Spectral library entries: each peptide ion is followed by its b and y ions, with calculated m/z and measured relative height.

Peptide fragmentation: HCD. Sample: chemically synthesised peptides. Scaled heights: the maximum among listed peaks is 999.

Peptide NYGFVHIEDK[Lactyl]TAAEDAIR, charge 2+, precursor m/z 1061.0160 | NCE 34
175.119	999	y1+
278.114	365	b2+
288.203	84	y2+
335.135	405	b3+
359.240	481	y3+
474.267	197	y4+
482.203	91	b4+
581.272	64	b5+
718.331	187	b6+
745.384	163	y7+
770.884	112	y13++
846.432	149	y8+
1046.548	226	y9+
1161.575	109	y10+
1290.617	336	y11+
1403.701	240	y12+
1540.760	156	y13+

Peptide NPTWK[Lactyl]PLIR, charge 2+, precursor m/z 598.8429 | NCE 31
175.119	269	y1+
212.103	364	b2+
249.674	15	y4++
288.203	54	y2+
313.151	85	b3+
401.287	73	y3+
442.771	121	y6++
498.340	999	y4+
541.821	252	y8++
698.456	636	y5+
699.346	77	b5+
884.535	571	y6+
985.583	352	y7+

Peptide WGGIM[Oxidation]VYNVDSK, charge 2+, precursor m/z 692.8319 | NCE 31
147.113	890	y1+
234.145	999	y2+
244.108	216	b2+
301.130	637	b3+
349.172	506	y3+
414.214	67	b4+
448.240	187	y4+
486.229	111	y8++
542.771	37	y9++
562.283	419	y5+
571.282	74	y10++
660.317	282	b6+
725.346	489	y6+
823.381	168	b7+
824.415	576	y7+
971.450	504	y8+
1084.534	85	y9+
1141.556	179	y10+
1198.577	325	y11+

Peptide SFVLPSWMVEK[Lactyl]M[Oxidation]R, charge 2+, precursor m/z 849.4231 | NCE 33
175.119	235	y1+
235.108	999	b2+
334.176	662	b3+
522.270	49	y3+
626.297	106	y9++
651.313	97	y4+
750.381	128	y5+
805.907	26	y12++
817.424	99	b7+
881.422	161	y6+
1067.501	87	y7+
1154.533	87	y8+
1251.586	675	y9+
1364.670	77	y10+